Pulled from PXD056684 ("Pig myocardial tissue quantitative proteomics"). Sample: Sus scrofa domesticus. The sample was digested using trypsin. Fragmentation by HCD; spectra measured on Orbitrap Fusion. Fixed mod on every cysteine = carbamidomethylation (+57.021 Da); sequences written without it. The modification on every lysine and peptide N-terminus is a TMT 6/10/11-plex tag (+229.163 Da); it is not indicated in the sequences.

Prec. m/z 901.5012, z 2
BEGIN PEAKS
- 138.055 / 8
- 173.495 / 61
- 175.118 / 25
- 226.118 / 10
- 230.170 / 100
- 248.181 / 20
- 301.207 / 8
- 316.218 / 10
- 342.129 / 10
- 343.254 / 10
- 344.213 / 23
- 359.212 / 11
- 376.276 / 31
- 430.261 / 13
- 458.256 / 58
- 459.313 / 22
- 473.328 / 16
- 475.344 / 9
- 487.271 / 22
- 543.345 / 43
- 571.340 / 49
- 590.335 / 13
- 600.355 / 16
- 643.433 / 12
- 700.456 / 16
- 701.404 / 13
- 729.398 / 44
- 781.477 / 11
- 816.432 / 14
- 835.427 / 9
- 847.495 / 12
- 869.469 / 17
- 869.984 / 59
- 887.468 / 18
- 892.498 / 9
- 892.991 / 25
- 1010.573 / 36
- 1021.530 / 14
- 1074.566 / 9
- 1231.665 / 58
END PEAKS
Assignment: NNLPISVSSNVSVSR (0.90)
Mods: only the fixed ones
Molecular formula: C73[13C]4H133N22[15N]O26
Calculated monoisotopic mass: 1800.9897 Da
Share of listed intensity explained: 47%
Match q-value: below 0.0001
Explained peaks:
  175.118 y1+
  230.170 cleaved tag
  316.218 a1+
  344.213 b1+
  430.261 a2+
  458.256 b2+
  543.345 a3+
  571.340 b3+
  781.477 b5+
  835.427 y8+
  892.498 precursor-H2O++
  892.991 precursor-NH3++
  1021.530 y10+
  1231.665 y12+
Apparently also in the isolation window: ATSTPEAPEDFPQTSSQGPAVK, 3+, precursor 901.80. Ions: y1+ 376.276, y2+ 475.344, b4+ 590.335, y4+ 643.433, y5+ 700.456, b6+ 816.432, b7+ 887.468